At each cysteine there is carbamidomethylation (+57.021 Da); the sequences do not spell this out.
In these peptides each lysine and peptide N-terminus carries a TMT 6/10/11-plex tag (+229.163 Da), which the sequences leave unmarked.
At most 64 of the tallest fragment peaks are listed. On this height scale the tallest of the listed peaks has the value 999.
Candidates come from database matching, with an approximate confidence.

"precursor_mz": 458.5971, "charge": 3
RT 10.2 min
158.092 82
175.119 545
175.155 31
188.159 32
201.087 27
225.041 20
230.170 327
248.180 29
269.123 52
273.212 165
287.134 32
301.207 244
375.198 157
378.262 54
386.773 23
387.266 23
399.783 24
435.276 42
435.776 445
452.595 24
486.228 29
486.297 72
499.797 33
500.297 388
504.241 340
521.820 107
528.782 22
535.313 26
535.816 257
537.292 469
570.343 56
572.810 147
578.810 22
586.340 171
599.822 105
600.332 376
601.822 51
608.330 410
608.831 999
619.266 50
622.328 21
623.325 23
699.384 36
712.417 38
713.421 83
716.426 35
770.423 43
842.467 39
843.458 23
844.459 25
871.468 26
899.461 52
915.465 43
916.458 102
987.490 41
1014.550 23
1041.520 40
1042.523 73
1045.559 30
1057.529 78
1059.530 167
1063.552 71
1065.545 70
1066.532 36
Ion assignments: 175.119 = y1+, 375.198 = y3+, 504.241 = y4+, 619.266 = y5+, 537.292 = y7++, 301.207 = b1+, 378.262 = b3++, 435.776 = b4++, 500.297 = b5++, 535.816 = b6++, 600.332 = b7++, 158.092 = y1-NH3+, 287.134 = y2-NH3+, 486.228 = y4-H2O+, 528.782 = y7-NH3++, 273.212 = a1+, 452.595 = parent-H2O+++, 201.087 = int(EA), 570.343 = int(PKD), 699.384 = int(PKDE), 770.423 = int(PKDEA), 899.461 = int(PKDEAE), 230.170 = tag ion
Candidates, best first:
1) APKDEAER (very strong)
Molecular formula: C53[13C]8H102N14[15N]2O19
Theoretical neutral mass: 1372.7716 Da
Mass error: -1.6 ppm
Bond coverage: 6 of 7
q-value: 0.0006

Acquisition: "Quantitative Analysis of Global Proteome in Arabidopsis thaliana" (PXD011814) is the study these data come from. The analysed material came from Arabidopsis thaliana. Recorded for this sample: material: seedling. The protease here was trypsin. Data were collected with HCD fragmentation on Q Exactive.